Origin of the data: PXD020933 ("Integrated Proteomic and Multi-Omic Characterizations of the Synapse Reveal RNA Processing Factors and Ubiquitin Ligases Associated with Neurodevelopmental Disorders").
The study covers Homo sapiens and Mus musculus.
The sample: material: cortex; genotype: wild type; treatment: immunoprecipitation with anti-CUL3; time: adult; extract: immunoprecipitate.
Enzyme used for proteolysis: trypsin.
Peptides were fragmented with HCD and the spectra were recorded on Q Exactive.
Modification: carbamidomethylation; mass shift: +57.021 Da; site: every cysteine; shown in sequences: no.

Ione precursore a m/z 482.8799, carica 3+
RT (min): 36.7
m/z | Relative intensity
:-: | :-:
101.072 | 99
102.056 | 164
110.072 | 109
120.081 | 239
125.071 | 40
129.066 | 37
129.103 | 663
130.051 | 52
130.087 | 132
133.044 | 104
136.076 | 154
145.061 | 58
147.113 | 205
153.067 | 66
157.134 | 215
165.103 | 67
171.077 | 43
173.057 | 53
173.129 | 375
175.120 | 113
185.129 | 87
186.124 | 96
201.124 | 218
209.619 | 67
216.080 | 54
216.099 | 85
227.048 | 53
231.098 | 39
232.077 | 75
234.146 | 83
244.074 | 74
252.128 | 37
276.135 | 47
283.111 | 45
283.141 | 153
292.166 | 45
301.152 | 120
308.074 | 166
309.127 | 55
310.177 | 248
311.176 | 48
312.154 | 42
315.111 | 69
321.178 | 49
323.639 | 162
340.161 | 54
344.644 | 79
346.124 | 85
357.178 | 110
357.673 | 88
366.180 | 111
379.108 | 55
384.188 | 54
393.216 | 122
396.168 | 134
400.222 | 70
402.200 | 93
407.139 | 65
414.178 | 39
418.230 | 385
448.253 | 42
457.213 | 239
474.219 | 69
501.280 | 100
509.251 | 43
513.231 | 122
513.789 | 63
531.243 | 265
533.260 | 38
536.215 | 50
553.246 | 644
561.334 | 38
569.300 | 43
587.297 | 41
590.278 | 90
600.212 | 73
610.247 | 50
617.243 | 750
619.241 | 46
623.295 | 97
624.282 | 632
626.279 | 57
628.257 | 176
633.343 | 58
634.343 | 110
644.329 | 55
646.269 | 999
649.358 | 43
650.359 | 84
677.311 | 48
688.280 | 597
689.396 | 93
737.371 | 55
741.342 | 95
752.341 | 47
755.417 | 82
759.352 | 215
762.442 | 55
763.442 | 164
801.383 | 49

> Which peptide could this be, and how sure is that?
N(+0.98)GKTEDLACM(+15.99)YK - confident, 99%

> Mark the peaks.
102.056: E immonium
129.103: y(1)-H2O
130.087: y(1)-NH3
133.044: C(cam) immonium
136.076: Y immonium
145.061: a(2)
147.113: y(1)
173.057: b(2)
283.141: b(3)-H2O
292.166: y(2)-H2O
301.152: b(3)
309.127: y(4) 2+
310.177: y(2)
323.639: b(6) 2+
344.644: y(5) 2+
346.124: internal-TED
384.188: b(4)-H2O
393.216: y(3)-CH4SO
402.200: b(4)
457.213: y(3)
474.219: internal-KTED
513.231: b(5)-H2O
531.243: b(5)
553.246: y(4)-CH4SO
600.212: y(4)-NH3
617.243: y(4)
624.282: y(5)-CH4SO
628.257: b(6)-H2O
646.269: b(6)
688.280: y(5)
737.371: y(6)-CH4SO
741.342: b(7)-H2O
759.352: b(7)

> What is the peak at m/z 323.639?
The peak at m/z 323.639 is the ion b(6) 2+, which here means the first 6 residues (NGKTED), charge 2+.

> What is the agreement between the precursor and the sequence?
Calculation gives m/z 482.8795, hence an error of +0.8 ppm.

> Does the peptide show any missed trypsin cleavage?
Number missed: 1, directly after K3.

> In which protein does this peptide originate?
Cullin-3 (Cul3, Q9JLV5, Mus musculus), residues 290 to 301 (other genes whose proteins hold it: 1).